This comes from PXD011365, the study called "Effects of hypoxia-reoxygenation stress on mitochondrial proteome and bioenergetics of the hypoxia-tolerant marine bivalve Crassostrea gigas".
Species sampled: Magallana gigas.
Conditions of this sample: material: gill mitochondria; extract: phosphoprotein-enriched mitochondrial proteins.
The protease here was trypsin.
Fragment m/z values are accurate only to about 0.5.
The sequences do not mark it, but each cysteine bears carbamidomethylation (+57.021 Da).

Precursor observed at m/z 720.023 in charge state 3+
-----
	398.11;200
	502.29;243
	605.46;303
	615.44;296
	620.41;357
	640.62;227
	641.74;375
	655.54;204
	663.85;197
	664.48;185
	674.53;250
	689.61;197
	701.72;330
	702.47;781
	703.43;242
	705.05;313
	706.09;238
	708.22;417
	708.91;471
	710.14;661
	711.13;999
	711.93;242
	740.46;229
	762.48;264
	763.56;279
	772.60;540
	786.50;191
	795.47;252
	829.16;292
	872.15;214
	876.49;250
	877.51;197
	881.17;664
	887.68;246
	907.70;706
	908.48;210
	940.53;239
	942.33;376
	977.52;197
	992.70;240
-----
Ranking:
1. YYAN[Deamidated]GGLAQNQTNFLDVLR (confidence 65%)
2. YYANGGLAQN[Deamidated]QTNFLDVLR (confidence 10%)
Same sequence; the site is what is uncertain.
Precursor neutral mass: 2157.047 Da
Fragment ions, assuming the first: 881.17 = y16^2, 710.14 = y12^2, 772.60 = b14^2, 641.74 = b12^2, 615.44 = y5, 829.16 = b15^2, 763.56 = b14-H2O^2, 762.48 = y6, 674.53 = y11^2, 876.49 = y7, 502.29 = y4, 992.70 = b18^2, 740.46 = b7, 398.11 = b3, 977.52 = y8